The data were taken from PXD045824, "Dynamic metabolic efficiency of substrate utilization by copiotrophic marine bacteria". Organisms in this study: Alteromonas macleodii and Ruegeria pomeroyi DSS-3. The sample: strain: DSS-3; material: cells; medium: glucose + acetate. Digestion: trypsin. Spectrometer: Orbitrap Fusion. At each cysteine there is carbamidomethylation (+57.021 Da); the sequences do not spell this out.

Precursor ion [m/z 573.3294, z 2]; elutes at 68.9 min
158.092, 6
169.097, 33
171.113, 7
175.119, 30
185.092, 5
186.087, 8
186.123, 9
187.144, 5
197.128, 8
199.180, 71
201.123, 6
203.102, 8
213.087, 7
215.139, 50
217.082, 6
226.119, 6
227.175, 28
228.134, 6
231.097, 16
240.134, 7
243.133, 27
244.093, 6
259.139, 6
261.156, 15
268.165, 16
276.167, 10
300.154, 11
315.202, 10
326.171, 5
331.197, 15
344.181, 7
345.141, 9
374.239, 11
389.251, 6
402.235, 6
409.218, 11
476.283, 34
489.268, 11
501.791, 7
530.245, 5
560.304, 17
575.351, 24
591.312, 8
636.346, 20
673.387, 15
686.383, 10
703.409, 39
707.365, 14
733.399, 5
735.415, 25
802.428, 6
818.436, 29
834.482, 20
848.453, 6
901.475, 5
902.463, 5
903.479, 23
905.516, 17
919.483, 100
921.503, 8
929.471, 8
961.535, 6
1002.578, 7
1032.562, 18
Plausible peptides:
1) ILTDQVSLTR (99%)
Modified residues: none; Elemental formula: C49H88N14O17; Source protein: Transcriptional regulator, LysR family (SPO2202, Q5LRC7); Position in protein: 251-260; Stretches of unproven order: none
Identified fragments:
y1-NH3: 158.09
y1: 175.12
internal-LT-CO: 187.14
internal-LT-H2O: 197.13
a2: 199.18
internal-SL: 201.12
internal-LT: 215.14
internal-TD: 217.08
b2: 227.18
internal-QV: 228.13
internal-DQ: 244.09
y2-NH3: 259.14
y2: 276.17
internal-TDQ: 345.14
y3: 389.25
y4: 476.28
y5: 575.35
y6-NH3: 686.38
y6: 703.41
y7: 818.44
y8-H2O: 901.48
y8-NH3: 902.46
y8: 919.48
y9: 1032.56
Probable co-eluting peptide: LETELADLNK, charge 2, m/z 573.31; its peaks: b2 243.13, y2 261.16, b3 344.18, y3 374.24, y4 489.27, y5 560.30, y6 673.39, y7 802.43, y8 903.48